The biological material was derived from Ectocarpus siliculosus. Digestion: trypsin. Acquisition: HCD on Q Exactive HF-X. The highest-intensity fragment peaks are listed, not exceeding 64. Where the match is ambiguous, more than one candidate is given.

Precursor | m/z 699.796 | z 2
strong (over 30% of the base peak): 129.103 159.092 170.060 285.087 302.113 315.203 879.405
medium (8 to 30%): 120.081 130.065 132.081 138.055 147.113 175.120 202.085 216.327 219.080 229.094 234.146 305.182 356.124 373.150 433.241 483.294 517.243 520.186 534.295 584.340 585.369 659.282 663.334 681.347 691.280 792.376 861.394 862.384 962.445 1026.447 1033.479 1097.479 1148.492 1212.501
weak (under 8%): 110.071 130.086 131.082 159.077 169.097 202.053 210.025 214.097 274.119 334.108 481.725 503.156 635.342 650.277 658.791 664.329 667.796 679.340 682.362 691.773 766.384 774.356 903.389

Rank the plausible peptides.
1. WDAM[+15.9949]SEETQASK (prob. 99%)

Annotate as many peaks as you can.
y1-18 = 129.103, y1-17 = 130.086, internal AS-28 = 131.082, y1 = 147.113, internal AS = 159.077, W immonium = 159.092, internal AM[+15.9949] = 219.080, y2 = 234.146, a2 = 274.119, b2 = 302.113, y3 = 305.182, internal DAM[+15.9949] = 334.108, b3 = 373.150, y4 = 433.241, b4 = 520.186, y5 = 534.295, y6 = 663.334, precursor-64^2+ = 667.796, precursor-17^2+ = 691.280, y7-18 = 774.356, y7 = 792.376, y8-18 = 861.394, y8-17 = 862.384, y8 = 879.405, y9-64 = 962.445, y9 = 1026.447, y10-64 = 1033.479, y10 = 1097.479, y11 = 1212.501